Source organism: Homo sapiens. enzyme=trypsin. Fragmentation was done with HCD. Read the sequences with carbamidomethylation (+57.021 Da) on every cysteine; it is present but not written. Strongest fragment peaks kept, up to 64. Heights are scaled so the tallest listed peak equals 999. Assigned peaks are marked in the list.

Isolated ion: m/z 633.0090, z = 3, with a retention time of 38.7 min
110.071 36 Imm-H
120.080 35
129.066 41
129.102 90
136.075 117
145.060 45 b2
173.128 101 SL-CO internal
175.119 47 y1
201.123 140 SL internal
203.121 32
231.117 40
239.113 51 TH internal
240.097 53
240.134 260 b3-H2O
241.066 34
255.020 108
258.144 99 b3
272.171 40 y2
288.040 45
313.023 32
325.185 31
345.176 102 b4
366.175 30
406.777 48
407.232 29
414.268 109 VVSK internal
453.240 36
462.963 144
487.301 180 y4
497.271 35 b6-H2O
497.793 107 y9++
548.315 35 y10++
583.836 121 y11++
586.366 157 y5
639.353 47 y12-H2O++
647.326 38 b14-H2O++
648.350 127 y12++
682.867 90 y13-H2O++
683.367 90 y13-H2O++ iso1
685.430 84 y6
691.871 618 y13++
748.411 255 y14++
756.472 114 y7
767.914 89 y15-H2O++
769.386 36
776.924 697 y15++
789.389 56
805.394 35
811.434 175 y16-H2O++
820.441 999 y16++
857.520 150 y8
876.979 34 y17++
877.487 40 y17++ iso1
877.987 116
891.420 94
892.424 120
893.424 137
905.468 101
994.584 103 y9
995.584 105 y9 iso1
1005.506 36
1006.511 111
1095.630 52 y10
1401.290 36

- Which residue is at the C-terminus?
  Arginine (R).

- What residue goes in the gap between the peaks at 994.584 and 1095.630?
  Subtraction gives 101.046, which matches the residue mass of threonine (T) (101.048).

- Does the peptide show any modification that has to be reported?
  Yes, specifically deamidation on Q8.

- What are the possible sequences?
  GSLSGLSQ[Deamidated]ATHTAVVSKPR (99%)